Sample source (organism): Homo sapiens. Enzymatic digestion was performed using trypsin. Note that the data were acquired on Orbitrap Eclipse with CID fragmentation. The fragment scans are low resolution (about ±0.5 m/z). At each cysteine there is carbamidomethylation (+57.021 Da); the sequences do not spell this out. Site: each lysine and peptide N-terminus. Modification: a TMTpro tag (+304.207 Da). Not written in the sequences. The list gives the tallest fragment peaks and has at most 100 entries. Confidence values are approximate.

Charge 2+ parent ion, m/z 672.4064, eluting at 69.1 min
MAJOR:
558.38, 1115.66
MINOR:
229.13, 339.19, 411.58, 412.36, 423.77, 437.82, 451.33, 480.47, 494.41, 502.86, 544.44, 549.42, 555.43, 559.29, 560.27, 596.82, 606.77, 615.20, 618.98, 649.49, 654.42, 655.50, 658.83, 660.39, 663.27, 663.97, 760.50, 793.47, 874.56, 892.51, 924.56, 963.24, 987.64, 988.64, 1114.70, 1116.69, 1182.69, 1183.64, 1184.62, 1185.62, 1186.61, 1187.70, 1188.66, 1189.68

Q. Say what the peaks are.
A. 229.13 (y2) | 437.82 (b5++) | 494.41 (b6++) | 555.43 (b2) | 558.38 (b7++) | 654.42 (b3) | 655.50 (b3 13C) | 874.56 (b5) | 987.64 (b6) | 988.64 (b6 13C) | 1115.66 (b7) | 1116.69 (b7 13C)

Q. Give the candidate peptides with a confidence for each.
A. LHVGYLQPL (confidence 0.99)

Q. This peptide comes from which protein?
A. Sodium/potassium-transporting ATPase subunit beta-3 (ATP1B3, P54709), residues 222 to 230.

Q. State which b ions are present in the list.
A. b2, b3, b5, b6 and b7.

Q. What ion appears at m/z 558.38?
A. At m/z 558.38: b7++, corresponding to the first 7 residues (LHVGYLQ), charge 2+.